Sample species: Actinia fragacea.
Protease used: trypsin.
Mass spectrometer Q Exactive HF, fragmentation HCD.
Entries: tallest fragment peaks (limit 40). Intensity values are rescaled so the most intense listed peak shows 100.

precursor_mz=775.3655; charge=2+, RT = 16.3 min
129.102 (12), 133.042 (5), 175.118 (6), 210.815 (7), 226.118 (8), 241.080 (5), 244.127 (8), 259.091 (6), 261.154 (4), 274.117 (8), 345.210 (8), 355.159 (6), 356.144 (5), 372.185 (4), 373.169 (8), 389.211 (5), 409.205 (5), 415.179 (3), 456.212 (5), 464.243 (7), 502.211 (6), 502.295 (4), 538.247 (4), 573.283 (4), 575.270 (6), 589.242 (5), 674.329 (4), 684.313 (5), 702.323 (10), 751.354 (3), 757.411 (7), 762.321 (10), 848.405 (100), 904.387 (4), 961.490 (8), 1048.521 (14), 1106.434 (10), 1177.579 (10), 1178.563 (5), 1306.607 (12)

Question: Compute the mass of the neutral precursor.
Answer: 1548.716 Da, calculated as (m/z − 1.00728) × 2.

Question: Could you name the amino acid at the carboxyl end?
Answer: Arginine, symbol R.

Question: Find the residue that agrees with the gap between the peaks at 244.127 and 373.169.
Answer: The spacing of 129.042 matches glutamate (E), whose residue mass is 129.043.

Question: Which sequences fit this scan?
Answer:
1. DKEESIPATDTTSR - 99%

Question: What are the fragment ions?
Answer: 848.405 y8, 1048.521 y10, 1306.607 y12, 702.323 b6, 373.169 b3, 244.127 b2, 961.490 y9, 226.118 b2-H2O, 464.243 y4, 259.091 internal-EE, 502.211 b4, 355.159 b3-H2O, 175.118 y1, 684.313 b6-H2O, 356.144 b3-NH3, 589.242 b5, 241.080 internal-EE-H2O, 674.329 a6, 751.354 y7